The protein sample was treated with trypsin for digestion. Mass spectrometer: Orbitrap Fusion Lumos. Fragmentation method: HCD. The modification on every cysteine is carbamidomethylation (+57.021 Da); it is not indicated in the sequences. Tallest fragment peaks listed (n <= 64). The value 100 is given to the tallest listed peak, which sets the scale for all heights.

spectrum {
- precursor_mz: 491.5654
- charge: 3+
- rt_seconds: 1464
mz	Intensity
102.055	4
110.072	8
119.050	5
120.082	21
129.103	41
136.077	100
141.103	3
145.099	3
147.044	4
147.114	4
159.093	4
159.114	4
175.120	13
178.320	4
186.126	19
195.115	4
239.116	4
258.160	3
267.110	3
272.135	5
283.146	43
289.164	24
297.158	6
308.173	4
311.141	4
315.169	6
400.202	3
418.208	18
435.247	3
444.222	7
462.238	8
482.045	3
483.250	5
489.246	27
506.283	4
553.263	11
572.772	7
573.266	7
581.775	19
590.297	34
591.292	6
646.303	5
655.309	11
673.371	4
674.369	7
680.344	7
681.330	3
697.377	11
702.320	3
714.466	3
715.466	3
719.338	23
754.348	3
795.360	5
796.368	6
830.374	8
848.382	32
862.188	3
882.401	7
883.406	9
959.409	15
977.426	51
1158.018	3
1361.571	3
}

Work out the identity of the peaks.
y1+ +R: 175.12
y2+ +N: 289.16
y3+ +E: 418.21
y4+ +A: 489.25
y5+ +T: 590.30
y6+ +E: 719.34
y7+ +E: 848.38
y8+ +E: 977.43
y9++ +K: 553.26
y10++ +G: 581.78
y11++ +F: 655.31
b2+ +YF: 311.14
b6+: 754.35
y2-NH3+: 272.14
y3-H2O+: 400.20
y5-NH3+: 573.27
y7-H2O+: 830.37
y8-H2O+: 959.41
y10-H2O++: 572.77
y11-H2O++: 646.30
a2+: 283.15
internal-GK: 186.13
internal-GKE-H2O: 297.16
internal-GKE: 315.17
internal-FGKE: 462.24
imm E: 102.06
imm F: 120.08
imm Y: 136.08

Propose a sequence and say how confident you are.
1) YFGKEEETAENR (very strong, 99%)

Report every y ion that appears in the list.
y1, y2, y3, y4, y5, y6, y7, y8, y9, y10 and y11.

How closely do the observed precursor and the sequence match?
By calculation the m/z is 491.5599, which means an error of +11.1 ppm.